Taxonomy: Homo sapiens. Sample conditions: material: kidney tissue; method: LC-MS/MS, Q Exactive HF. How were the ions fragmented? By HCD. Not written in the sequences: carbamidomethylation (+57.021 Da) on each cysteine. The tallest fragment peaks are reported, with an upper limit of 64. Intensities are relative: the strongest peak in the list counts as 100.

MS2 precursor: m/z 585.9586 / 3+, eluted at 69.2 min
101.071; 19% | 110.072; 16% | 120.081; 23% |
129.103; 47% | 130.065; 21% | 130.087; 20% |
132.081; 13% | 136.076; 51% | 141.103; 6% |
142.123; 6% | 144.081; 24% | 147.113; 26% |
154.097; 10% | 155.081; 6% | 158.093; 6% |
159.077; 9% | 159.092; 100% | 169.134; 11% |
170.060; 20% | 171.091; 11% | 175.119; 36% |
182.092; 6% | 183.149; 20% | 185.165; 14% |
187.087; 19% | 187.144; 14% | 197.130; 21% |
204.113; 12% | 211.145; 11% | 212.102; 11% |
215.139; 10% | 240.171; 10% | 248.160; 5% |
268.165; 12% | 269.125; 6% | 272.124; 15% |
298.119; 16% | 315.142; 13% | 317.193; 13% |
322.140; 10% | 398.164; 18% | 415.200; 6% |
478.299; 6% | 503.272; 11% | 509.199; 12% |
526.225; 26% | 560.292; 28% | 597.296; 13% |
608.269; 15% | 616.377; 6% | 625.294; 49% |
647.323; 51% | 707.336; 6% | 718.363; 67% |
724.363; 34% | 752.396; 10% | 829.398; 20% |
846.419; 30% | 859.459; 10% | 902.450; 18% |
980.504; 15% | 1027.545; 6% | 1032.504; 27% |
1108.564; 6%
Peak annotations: 101.07 [imm. Q]; 158.09 [y1-NH3]; 159.08 [internal-AS]; 159.09 [imm. W]; 175.12 [y1]; 212.10 [b2]; 269.13 [b3]; 317.19 [y3]; 398.16 [b4]; 415.20 [y8-NH3++]; 503.27 [y4]; 509.20 [b5-NH3]; 526.23 [b5]; 560.29 [y5]; 597.30 [a6]; 608.27 [b6-NH3]; 625.29 [b6]; 647.32 [y6]; 707.34 [b7-NH3]; 718.36 [y7]; 724.36 [b7]; 829.40 [y8-NH3]; 846.42 [y8]; 1032.50 [y9]
First choice: PNGEQVVWQASGWAAR - confident
Elemental formula: C78H114N24O23
Theoretical neutral mass: 1754.8489 Da
Matched intensity: 51%
Protein's organism: Homo sapiens
Residues whose order the peaks leave open: P1-N2